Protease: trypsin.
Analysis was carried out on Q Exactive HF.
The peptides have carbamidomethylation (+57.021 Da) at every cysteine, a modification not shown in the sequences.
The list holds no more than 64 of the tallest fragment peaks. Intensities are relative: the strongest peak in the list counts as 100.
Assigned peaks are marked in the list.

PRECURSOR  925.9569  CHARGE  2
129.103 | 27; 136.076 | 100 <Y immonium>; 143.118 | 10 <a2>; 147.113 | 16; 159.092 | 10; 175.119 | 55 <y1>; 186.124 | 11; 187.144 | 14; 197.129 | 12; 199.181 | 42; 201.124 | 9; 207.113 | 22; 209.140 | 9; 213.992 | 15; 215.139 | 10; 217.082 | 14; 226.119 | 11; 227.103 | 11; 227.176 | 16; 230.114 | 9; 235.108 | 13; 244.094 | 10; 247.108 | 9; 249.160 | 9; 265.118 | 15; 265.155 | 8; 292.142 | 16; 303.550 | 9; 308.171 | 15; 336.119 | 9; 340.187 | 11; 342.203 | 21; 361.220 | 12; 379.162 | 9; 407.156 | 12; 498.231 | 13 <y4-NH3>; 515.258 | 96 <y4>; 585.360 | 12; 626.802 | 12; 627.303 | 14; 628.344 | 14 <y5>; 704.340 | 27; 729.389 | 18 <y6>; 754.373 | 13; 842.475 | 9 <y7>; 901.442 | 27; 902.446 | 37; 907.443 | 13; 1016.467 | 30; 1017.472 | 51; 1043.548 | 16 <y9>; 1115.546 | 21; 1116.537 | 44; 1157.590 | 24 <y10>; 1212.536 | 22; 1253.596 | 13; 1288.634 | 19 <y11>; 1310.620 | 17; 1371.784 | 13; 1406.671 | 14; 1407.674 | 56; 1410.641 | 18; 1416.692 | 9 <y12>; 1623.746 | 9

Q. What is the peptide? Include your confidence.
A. {"GIYTQMNSNLTLPQDR": "99%"}

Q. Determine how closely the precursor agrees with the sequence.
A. The calculated m/z equals 925.9569; accordingly, the error equals 0.0 ppm.

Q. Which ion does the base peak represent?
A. What appears at m/z 136.076 is Y immonium, namely the immonium ion of tyrosine.

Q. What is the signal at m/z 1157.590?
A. The peak at m/z 1157.590 comes from y10, that is, the last 10 residues (NSNLTLPQDR), charge 1+.

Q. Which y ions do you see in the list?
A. y1, y4, y5, y6, y7, y9, y10, y11 and y12.